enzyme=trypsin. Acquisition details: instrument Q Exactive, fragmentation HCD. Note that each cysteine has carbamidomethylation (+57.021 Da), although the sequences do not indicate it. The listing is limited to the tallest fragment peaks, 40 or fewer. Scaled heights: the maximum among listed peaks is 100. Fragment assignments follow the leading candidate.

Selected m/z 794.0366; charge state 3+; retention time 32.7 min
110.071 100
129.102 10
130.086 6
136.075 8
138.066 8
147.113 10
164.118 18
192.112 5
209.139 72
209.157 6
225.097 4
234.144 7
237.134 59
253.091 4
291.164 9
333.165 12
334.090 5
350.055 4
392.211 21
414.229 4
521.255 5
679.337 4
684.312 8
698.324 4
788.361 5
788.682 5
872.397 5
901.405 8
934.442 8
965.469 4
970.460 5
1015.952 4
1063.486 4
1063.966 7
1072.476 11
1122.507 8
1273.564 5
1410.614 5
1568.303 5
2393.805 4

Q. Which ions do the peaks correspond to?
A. 147.11 y1, 234.14 y2, 291.16 y3, 392.21 y4, 521.26 y5, 684.31 y6, 934.44 y8, 1273.56 y11, 1410.61 y12, 872.40 y15^2, 1072.48 y19^2, 237.13 b2, 970.46 b9, 129.10 y1-18, 130.09 y1-17, 1063.49 y19-18^2, 1063.97 y19-17^2, 333.17 b3-18, 209.14 a2, 788.36 parent-17^3, 225.10 int HS, 253.09 int HD, 110.07 Imm-H, 136.08 Imm-Y

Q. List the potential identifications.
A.
#1 HVNTQGGYLHSHDHLYETGSK	99%

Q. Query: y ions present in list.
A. y1, y2, y3, y4, y5, y6, y8, y11, y12, y15 and y19.

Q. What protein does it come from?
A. Dolichyl-phosphate-mannose--protein mannosyltransferase (DASC09_027230, A0AAV5QMK5, Saccharomycopsis crataegensis), residues 354 to 374.

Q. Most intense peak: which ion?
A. What appears at m/z 110.071 is Imm-H, namely the immonium ion of histidine.

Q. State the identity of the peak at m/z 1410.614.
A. The ion y12 gives the peak at m/z 1410.614; it corresponds to the last 12 residues (HSHDHLYETGSK), charge 1+.